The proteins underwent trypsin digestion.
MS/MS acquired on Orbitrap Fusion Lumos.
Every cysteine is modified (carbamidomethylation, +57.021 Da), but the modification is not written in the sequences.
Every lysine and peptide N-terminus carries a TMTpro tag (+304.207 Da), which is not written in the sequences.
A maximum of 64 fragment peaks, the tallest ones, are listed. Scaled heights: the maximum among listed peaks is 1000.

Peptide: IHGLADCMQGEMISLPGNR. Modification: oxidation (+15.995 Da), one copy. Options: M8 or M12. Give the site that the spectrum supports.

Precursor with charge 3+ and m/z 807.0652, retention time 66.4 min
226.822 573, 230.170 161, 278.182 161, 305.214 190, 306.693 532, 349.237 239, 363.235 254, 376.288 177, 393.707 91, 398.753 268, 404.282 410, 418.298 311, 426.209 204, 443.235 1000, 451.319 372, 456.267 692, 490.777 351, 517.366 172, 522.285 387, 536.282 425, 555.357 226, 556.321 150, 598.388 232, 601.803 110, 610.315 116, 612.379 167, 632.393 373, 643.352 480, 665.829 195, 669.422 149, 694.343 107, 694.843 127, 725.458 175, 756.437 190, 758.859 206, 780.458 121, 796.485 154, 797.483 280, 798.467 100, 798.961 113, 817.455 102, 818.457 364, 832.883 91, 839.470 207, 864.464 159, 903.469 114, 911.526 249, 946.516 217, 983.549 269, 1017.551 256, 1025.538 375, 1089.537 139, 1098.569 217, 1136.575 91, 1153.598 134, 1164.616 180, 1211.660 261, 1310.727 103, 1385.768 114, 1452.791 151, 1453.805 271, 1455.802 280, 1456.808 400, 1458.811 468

Evidence: b9(2+) at 665.829, b11(2+) at 758.859 and y10 at 1089.537. Fits M12. Does not fit M8. M12 carries the modification: IHGLADCMQGEM[Oxidation]ISLPGNR.

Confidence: 0.99
Annotation: 278.182: b2(2+), 305.214: whole tag, 306.693: b3(2+), 363.235: b4(2+), 398.753: b5(2+), 418.298: b1, 426.209: y4-NH3, 443.235: y4, 456.267: b6(2+), 536.282: b7(2+), 555.357: b2, 556.321: y5, 601.803: b8(2+), 612.379: b3, 643.352: y6, 665.829: b9(2+), 694.343: b10(2+), 694.843: b10(2+)+i, 725.458: b4, 756.437: y7, 758.859: b11(2+), 839.470: y8-CH4SO, 903.469: y8, 911.526: b6, 1025.538: y10-CH4SO, 1089.537: y10, 1153.598: y11-CH4SO
Probable second peptide in the scan: VIDADQAFK, 2+, precursor 807.97. Ions: 451.319: y1, 517.366: b2, 598.388: y2, 632.393: b3, 669.422: y3, 797.483: y4, 818.457: b5, 946.516: b6, 983.549: y6, 1017.551: b7, 1098.569: y7, 1164.616: b8, 1211.660: y8